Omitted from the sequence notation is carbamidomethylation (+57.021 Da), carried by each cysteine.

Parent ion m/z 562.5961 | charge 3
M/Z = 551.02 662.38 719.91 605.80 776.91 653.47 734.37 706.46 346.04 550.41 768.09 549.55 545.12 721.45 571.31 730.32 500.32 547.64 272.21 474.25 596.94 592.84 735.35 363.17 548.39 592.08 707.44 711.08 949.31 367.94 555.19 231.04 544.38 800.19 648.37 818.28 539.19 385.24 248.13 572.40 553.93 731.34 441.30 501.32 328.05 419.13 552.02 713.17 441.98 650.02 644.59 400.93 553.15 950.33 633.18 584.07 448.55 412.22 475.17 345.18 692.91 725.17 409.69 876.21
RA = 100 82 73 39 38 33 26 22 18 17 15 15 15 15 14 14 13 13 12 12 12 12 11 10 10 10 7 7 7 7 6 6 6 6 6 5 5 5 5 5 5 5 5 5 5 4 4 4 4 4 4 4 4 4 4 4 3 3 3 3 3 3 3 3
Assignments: 272.21 y2 +PR, 385.24 y3 +I, 500.32 y4 +D, 571.31 y5 +A, 734.37 y6 +Y, 419.13 b4, 818.28 b8, 409.69 b8 2+, 949.31 b9 +M, 592.08 b11 2+ +YA, 706.46 b13 2+ +DI, 547.64 b10-H2O 2+, 501.32 y4 13C, 572.40 y5 13C, 735.35 y6 13C, 950.33 b9 13C
Top hit: M(+15.99)SPSPSQSMYADIPR selected as M+3 - high, 90%
Modifications: oxidation on M1
Molecular formula: C70H111N19O25S2
Share of listed intensity explained: 19%
Measured neutral mass: 1684.766 Da (M+3 peak)
Order taken from the database: M1-S4, P5-S8, P14-R15

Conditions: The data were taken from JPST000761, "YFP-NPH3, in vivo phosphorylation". The sample originates from Arabidopsis thaliana. Digestion enzyme: trypsin. Recorded with CID fragmentation (instrument: LTQ Orbitrap). Fragment masses are of low resolution, good to about 0.5 m/z.